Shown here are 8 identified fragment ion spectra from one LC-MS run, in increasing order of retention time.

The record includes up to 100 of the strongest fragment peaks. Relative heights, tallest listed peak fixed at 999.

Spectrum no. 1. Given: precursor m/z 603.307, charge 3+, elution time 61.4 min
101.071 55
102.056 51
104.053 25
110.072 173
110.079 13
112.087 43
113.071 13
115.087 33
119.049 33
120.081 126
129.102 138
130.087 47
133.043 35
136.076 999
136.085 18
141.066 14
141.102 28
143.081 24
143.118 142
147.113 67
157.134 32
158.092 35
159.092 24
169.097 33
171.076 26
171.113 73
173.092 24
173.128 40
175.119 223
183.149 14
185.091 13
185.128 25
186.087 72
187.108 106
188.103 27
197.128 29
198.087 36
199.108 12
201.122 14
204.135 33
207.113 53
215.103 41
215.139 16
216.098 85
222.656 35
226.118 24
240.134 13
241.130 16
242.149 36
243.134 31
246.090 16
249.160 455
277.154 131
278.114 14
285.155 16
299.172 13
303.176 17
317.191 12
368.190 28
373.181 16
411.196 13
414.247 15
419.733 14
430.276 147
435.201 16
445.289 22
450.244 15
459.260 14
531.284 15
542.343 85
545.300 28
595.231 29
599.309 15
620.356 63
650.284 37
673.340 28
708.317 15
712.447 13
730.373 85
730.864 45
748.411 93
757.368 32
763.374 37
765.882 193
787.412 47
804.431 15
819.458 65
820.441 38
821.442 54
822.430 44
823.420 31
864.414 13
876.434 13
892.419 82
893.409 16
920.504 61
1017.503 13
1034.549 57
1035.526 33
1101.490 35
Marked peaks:
y1	175.119
y3	317.191
y4	430.276
y5	545.300
y7++	419.733
y11++	673.340
y12++	730.373
y13++	765.882
y14++	822.430
b2	277.154
y1-NH3	158.092
y7-H2O	820.441
y7-NH3	821.442
y8-NH3	920.504
y10-NH3++	599.309
y13-NH3++	757.368
a2	249.160
internal AA-CO	115.087
internal AA	143.081
internal LA-CO	157.134
internal LA	185.128
internal AN	186.087
internal NM	246.090
internal NY	278.114
internal LAN	299.172
imm(M)	104.053
imm(H)	110.072
imm(R-NH3)	112.087
imm(Y)	136.076
Peptide matches:
1) YLANMNYVHRDLAAR with an M+1 precursor: confident, 99%
Monoisotopic mass: 1805.8995 Da | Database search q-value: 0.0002

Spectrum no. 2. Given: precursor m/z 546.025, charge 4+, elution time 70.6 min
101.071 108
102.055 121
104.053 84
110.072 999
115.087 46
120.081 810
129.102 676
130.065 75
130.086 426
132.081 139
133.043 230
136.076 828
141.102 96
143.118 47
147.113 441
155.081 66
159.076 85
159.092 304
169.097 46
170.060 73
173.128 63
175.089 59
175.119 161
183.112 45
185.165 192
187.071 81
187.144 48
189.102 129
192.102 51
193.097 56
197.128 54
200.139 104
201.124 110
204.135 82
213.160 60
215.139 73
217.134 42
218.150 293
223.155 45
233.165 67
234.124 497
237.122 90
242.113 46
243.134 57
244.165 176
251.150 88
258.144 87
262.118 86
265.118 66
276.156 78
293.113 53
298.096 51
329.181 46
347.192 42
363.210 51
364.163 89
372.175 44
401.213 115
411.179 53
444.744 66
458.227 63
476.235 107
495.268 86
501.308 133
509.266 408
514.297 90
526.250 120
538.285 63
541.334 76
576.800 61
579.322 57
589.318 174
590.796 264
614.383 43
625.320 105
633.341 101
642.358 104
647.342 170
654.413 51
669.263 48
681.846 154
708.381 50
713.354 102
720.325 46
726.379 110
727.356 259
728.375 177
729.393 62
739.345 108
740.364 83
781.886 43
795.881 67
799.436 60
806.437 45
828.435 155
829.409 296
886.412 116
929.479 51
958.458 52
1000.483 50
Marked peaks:
y1	147.113
y2	218.150
y3	347.192
y4	476.235
y5	589.318
y6	726.379
y7	886.412
b6++	363.210
b7++	444.744
b8++	509.266
b9++	590.796
b10++	647.342
b11++	727.356
b12++	795.881
y1-H2O	129.102
y1-NH3	130.086
y2-H2O	200.139
y2-NH3	201.124
y3-H2O	329.181
y4-H2O	458.227
b4-NH3	538.285
internal LEE	372.175
internal LC[Carbamidomethyl]H	411.179
imm(Q)	101.071
imm(E)	102.055
imm(H)	110.072
imm(C(cam))	133.043
imm(Y)	136.076
Peptide matches:
1) RRQNVAYEYLC[Carbamidomethyl]HLEEAK with an M+2 precursor: confident, 99%
Monoisotopic mass: 2178.0640 Da | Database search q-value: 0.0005

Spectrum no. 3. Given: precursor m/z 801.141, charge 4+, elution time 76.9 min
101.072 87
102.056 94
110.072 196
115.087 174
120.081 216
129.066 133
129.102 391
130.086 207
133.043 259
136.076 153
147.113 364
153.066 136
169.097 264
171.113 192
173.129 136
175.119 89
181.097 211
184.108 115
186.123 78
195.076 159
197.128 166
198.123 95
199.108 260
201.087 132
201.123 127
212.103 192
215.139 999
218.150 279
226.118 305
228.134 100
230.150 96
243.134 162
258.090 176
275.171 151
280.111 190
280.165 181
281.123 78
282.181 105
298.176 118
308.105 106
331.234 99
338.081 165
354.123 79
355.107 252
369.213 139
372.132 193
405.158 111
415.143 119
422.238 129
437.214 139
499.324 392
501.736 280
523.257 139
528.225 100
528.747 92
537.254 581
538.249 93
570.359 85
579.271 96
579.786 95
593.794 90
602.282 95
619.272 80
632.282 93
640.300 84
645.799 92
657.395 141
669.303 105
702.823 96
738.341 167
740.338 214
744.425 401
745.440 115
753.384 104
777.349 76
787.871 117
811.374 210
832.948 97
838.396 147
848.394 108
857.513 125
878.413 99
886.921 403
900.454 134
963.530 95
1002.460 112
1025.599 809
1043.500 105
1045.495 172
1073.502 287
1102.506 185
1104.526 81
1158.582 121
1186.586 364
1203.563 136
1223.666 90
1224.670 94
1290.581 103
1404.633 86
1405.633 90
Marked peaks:
y1	147.113
y2	218.150
y3	275.171
y4	422.238
y6	669.303
y7	740.338
y8	811.374
y10	1045.495
y11	1102.506
y12	1203.563
y12++	602.282
y13	1290.581
y13++	645.799
y14	1404.633
y14++	702.823
y15++	738.341
y16++	787.871
y17++	838.396
y18++	886.921
y21++	1043.500
b2	243.134
y1-H2O	129.102
y1-NH3	130.086
y2-NH3	201.123
y18-NH3++	878.413
b22-H2O++	1186.586
a1	102.056
a2	215.139
internal PTV-H2O	280.165
internal ALP	282.181
internal PTV	298.176
internal PTVA	369.213
imm(Q)	101.072
imm(H)	110.072
imm(F)	120.081
imm(C(cam))	133.043
imm(Y)	136.076
y14 iso1	1405.633
Peptide matches:
1) EIPQAERYQEALPTVANSTGPHAASC[Carbamidomethyl]FGAK with an M+1 precursor: probable, 95%
Monoisotopic mass: 3199.5357 Da | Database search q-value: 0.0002

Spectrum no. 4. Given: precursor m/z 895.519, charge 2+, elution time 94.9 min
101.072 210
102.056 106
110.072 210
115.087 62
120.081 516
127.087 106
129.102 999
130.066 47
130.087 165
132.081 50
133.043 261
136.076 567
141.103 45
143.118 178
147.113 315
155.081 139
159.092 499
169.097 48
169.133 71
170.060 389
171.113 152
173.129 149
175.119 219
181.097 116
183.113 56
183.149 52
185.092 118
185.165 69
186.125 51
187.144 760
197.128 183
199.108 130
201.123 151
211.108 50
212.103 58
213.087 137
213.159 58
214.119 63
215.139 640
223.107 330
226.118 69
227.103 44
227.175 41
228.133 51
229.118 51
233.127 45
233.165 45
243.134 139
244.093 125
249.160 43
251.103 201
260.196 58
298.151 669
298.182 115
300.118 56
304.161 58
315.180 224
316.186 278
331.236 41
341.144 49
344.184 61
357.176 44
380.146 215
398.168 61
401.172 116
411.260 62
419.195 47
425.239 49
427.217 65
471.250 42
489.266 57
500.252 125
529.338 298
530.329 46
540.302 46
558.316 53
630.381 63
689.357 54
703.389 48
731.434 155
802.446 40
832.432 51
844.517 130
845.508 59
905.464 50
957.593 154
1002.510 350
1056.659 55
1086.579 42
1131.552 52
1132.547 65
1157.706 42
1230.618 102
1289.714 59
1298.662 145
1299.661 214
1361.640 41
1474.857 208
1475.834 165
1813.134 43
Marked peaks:
y1	147.113
y2	260.196
y3	331.236
y5	529.338
y6	630.381
y7	731.434
y8	844.517
y9	957.593
y10	1056.659
y11	1157.706
y14	1474.857
b2	315.180
b7	832.432
y1-H2O	129.102
y1-NH3	130.087
b2-NH3	298.151
internal LTT	316.186
internal GPYT	419.195
imm(Y)	136.076
imm(W)	159.092
Peptide matches:
1) WKGPYTVLLTTPTALK with an M+1 precursor: confident, 99%
Monoisotopic mass: 1788.0186 Da | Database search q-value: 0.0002

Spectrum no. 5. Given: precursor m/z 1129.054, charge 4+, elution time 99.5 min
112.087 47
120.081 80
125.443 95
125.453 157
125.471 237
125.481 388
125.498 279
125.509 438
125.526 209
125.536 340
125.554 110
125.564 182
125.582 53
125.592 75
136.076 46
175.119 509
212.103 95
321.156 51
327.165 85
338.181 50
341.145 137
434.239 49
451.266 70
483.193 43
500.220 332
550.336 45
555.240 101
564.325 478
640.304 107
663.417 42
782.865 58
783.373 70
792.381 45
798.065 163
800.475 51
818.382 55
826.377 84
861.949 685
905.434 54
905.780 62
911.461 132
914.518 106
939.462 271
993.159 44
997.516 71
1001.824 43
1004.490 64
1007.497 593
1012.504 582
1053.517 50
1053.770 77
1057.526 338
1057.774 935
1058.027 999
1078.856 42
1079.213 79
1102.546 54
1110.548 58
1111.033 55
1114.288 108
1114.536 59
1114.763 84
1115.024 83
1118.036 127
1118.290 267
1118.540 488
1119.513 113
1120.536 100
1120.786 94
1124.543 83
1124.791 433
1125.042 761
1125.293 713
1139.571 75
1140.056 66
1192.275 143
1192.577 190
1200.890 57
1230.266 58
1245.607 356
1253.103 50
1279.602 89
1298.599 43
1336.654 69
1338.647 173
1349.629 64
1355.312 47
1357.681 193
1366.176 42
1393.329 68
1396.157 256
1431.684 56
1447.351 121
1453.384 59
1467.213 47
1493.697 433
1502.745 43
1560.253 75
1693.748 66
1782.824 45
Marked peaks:
y1	175.119
y2	338.181
y3	451.266
y4	550.336
y5	663.417
y6	800.475
y7	914.518
y9++	564.325
y14++	861.949
y16++	1012.504
y18++	1118.540
y19+++	798.065
y22++	1366.176
y25+++	1007.497
y27+++	1078.856
y36++++	1057.526
b5	500.220
b8	826.377
b9	939.462
b12	1279.602
b12++	640.304
b14	1493.697
b15++	782.865
b16++	818.382
b17	1782.824
b21++	1139.571
b23++	1245.607
b24++	1338.647
b25++	1396.157
y2-NH3	321.156
y3-NH3	434.239
y22-NH3++	1357.681
b5-NH3	483.193
b7-NH3++	341.145
prec-H2O++++	1124.543
prec-NH3++++	1124.791
internal PN	212.103
internal PTQ	327.165
internal PNEVN[Deamidated]	555.240
imm(R-NH3)	112.087
imm(F)	120.081
imm(Y)	136.076
b15++ iso1	783.373
y36++++ iso1	1057.774
y36++++ iso2	1058.027
prec-NH3++++ iso1	1125.042
prec-NH3++++ iso2	1125.293
Peptide matches:
1) GNDGRPTQLPNEVN[Deamidated]AAFPLERPDWDYTTTEGRNHLVLYR: probable, 95%
Monoisotopic mass: 4512.1847 Da | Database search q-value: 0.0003

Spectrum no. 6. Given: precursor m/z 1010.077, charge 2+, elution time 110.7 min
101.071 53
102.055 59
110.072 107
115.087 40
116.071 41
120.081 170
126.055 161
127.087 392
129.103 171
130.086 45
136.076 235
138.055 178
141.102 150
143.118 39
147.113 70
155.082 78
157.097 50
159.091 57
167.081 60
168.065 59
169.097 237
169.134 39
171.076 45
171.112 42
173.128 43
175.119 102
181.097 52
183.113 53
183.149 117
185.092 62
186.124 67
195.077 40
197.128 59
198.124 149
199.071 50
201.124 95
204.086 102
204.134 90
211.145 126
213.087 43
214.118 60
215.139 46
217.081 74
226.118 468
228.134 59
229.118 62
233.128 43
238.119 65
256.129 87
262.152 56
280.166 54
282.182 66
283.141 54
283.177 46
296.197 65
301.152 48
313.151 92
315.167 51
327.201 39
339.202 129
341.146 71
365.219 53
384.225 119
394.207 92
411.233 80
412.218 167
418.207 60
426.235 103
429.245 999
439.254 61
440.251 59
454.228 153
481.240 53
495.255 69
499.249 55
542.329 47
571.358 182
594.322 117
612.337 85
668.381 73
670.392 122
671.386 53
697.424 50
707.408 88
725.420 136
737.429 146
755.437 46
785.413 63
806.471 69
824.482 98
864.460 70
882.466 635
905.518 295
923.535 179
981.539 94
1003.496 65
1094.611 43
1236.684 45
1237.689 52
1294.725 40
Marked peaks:
y1	147.113
y2	204.134
y4	429.245
y5	542.329
y7	670.392
y8	785.413
y9	882.466
y10	981.539
y11	1094.611
y13	1294.725
b2	201.124
b8	725.420
y1-H2O	129.103
y1-NH3	130.086
y2-H2O	186.124
y3-NH3	315.167
y4-H2O	411.233
y4-NH3	412.218
b2-H2O	183.113
b3-H2O	296.197
b8-H2O	707.408
a2	173.128
a8	697.424
internal PGT-H2O	238.119
internal PGT	256.129
internal AIP	282.182
internal PQG	283.141
internal PGTG	313.151
internal IPQ	339.202
internal PN[Deamidated]GA	341.146
internal PN[Deamidated]GAI	454.228
internal PGTGVS	499.249
imm(Q)	101.071
Peptide matches:
1) LSLPGTGVSLLVPN[Deamidated]GAIPQGK: confident, 98%
Monoisotopic mass: 2018.1412 Da

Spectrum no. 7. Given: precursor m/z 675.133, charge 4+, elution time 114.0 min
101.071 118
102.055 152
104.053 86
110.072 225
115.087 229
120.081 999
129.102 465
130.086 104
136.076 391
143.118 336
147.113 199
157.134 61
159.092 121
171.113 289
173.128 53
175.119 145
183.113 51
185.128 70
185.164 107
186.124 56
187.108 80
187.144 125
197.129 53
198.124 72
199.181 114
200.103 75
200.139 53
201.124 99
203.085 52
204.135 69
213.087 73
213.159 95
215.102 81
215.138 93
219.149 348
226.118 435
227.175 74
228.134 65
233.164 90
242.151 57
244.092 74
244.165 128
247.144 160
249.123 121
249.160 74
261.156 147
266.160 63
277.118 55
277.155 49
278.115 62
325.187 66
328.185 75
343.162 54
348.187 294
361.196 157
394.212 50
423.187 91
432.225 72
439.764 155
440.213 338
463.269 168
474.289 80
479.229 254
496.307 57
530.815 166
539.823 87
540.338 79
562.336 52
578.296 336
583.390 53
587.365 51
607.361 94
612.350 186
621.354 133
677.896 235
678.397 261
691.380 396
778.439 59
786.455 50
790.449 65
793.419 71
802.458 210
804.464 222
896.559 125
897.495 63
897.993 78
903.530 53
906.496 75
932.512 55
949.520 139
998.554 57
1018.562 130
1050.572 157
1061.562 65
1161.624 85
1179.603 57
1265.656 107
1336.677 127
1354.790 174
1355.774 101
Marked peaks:
y1	147.113
y2	204.135
y3	261.156
y4	348.187
y5	479.229
y6	578.296
y7	691.380
y8	804.464
y9	903.530
y10	1018.562
b3++	186.124
b5	583.390
b8++	439.764
b9++	496.307
b10++	539.823
b11++	621.354
b12	1354.790
b12++	677.896
b14++	790.449
b16++	897.495
y1-H2O	129.102
y1-NH3	130.086
y2-NH3	187.108
y8-H2O	786.455
b10-H2O++	530.815
b11-H2O++	612.350
internal PQV	325.187
internal DVI	328.185
internal QVD	343.162
internal PQVD	440.213
imm(Q)	101.071
imm(M)	104.053
imm(H)	110.072
imm(Y)	136.076
b12++ iso1	678.397
b16++ iso1	897.993
Peptide matches:
1) TRILVTHGISYLPQVDVIIVMSGGK with an M+1 precursor: confident, 98%
Monoisotopic mass: 2695.5095 Da | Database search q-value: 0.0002 | Species: Mus musculus

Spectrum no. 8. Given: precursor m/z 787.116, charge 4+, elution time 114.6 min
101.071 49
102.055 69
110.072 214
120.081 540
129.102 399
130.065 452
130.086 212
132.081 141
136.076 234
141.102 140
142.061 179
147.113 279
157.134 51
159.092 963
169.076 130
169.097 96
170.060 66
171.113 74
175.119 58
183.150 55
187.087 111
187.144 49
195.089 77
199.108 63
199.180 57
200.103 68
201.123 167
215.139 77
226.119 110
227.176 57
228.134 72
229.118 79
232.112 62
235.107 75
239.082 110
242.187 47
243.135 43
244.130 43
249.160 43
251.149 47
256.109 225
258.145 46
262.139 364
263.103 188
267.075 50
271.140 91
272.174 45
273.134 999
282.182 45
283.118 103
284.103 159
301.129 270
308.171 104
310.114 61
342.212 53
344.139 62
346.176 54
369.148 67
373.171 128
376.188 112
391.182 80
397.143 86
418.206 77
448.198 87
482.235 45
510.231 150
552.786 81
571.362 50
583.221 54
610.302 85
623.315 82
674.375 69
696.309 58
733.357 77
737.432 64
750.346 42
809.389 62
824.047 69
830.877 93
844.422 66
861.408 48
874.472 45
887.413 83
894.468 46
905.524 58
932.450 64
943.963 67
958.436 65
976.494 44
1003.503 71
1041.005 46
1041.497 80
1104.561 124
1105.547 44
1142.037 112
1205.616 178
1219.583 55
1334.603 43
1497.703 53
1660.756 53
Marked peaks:
y1	147.113
y2	262.139
y3	391.182
y8	976.494
y9	1104.561
y9++	552.786
y10	1219.583
y10++	610.302
y11	1334.603
y12	1497.703
y13	1660.756
y13++	830.877
y14++	887.413
y15++	943.963
y17++	1041.005
y19++	1142.037
y21+++	861.408
b2	301.129
b3	448.198
y1-H2O	129.102
y1-NH3	130.086
y2-H2O	244.130
y3-H2O	373.171
y3-H2O++	187.087
y16-H2O++	1003.503
b2-H2O	283.118
b2-NH3	284.103
a2	273.134
internal GH	195.089
internal LI-CO	199.180
internal SI	201.123
internal IE-CO	215.139
internal LI	227.176
internal DL	229.118
internal FD-CO	235.107
internal IE	243.135
internal HL	251.149
internal FD	263.103
internal GHL	308.171
internal DGH	310.114
internal FDL	376.188
internal SDGH	397.143
imm(Q)	101.071
imm(E)	102.055
imm(H)	110.072
imm(F)	120.081
imm(Y)	136.076
imm(W)	159.092
Peptide matches:
1) NWFDLWSDGHLIYYDDQTRQSIEDK with an M+1 precursor: confident, 99%
Monoisotopic mass: 3143.4261 Da | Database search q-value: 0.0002 | Species: Mus musculus

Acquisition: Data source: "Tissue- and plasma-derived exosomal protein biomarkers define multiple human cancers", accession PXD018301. The study covers Homo sapiens and Mus musculus. The study profiles the proteome of exosomes and exomeres from cancer cell lines, tissue explants, plasma and other bodily fluids to find pan-exosome markers and cancer-specific exosomal protein biomarkers. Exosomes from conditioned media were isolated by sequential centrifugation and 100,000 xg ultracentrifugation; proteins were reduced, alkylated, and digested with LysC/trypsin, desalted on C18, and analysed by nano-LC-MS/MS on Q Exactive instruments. Experimental condition: strain: Pan02 (pancreatic cancer cell line); material: exosomes from cell culture supernatant; extract: sequential ultracentrifugation, tryptic digest. Protein cleavage by trypsin. Fragmentation used: HCD.